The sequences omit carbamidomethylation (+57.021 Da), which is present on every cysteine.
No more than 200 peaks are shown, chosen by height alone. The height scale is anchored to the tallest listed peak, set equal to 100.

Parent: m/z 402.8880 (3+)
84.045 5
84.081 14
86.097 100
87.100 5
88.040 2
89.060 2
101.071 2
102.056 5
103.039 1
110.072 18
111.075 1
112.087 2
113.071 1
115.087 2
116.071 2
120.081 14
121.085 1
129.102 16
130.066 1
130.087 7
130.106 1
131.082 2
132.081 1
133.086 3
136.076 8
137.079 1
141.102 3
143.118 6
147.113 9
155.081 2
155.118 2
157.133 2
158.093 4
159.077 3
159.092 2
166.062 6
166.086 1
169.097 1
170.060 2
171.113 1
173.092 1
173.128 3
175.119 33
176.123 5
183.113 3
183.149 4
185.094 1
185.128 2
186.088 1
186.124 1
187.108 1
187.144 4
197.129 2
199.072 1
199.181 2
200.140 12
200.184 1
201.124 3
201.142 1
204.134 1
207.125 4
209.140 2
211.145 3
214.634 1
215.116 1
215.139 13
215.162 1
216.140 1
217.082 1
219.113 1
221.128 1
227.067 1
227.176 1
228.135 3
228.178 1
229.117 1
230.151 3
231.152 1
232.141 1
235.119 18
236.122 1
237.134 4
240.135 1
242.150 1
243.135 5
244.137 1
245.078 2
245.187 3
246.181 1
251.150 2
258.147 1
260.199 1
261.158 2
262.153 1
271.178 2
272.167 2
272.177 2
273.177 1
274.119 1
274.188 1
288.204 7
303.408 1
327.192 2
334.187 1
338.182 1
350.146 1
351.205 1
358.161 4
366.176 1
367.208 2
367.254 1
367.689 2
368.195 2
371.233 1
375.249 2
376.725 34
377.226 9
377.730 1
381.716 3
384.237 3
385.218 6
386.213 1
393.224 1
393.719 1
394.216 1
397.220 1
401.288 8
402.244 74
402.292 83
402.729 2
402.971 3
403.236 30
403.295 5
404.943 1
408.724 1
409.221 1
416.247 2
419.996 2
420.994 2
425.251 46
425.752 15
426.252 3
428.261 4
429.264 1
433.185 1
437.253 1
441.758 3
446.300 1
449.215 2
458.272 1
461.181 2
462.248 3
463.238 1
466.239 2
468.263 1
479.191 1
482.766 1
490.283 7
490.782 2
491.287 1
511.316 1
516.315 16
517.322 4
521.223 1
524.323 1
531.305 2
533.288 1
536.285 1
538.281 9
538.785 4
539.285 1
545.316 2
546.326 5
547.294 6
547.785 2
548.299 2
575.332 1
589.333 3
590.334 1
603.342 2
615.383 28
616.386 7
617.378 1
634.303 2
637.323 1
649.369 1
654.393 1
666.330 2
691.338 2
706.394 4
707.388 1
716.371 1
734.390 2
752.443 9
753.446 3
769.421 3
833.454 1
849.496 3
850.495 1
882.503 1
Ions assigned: Imm-E-H2O = 84.05, Imm-L/I = 86.10, Imm-L/I iso1 = 87.10, Imm-D = 88.04, Imm-E = 102.06, Imm-H = 110.07, Imm-H iso1 = 111.08, Imm-R-NH3 = 112.09, y1-NH3 = 158.09, y1 = 175.12, y1 iso1 = 176.12, int(II-CO) = 199.18, int(DI-CO) = 201.12, int(PH-CO) = 207.13, int(HV-CO) = 209.14, a2 = 215.14, a2 iso1 = 216.14, int(ED-CO) = 217.08, int(ED-H2O) = 227.07, int(II) = 227.18, int(DI) = 229.12, int(PH) = 235.12, int(PH) iso1 = 236.12, int(HV) = 237.13, b2 = 243.14, b2 iso1 = 244.14, int(ED) = 245.08, y2-NH3 = 271.18, y2 = 288.20, int(PHV) = 334.19, int(DPH) = 350.15, b3 = 358.16, y6++ = 376.73, y6++ iso1 = 377.23, y6++ iso2 = 377.73, y3 = 401.29, y7-H2O++ = 416.25, y7++ = 425.25, y7++ iso1 = 425.75, y7++ iso2 = 426.25, int(DPHV) = 449.22, int(EDPH) = 479.19, y8++ = 482.77, y4 = 516.32, y4 iso1 = 517.32, y9-H2O++ = 538.28, y9-H2O++ iso1 = 538.79, y9-H2O++ iso2 = 539.29, y5 = 615.38, y5 iso1 = 616.39, b6 = 691.34, y6 = 752.44, y6 iso1 = 753.45, y7 = 849.50, y7 iso1 = 850.50
Call: LEDPHVDIIR
Assignment confidence: 99%
Not ruled out: none
Mods: none
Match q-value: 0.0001
Protein match: Transmembrane protein 43 (TMEM43, Q9BTV4)
Protein's organism: Homo sapiens
Order taken from the database: L1-E2

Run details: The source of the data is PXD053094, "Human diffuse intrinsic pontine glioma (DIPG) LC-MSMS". Sampled organism(s): Homo sapiens. Sample details: material: anti-Flag immunoprecipitate from whole-cell lysate; extract: Flag affinity pull-down, SDS-PAGE gel bands. Enzymatic digestion was performed using trypsin. Acquisition: HCD on Q Exactive HF.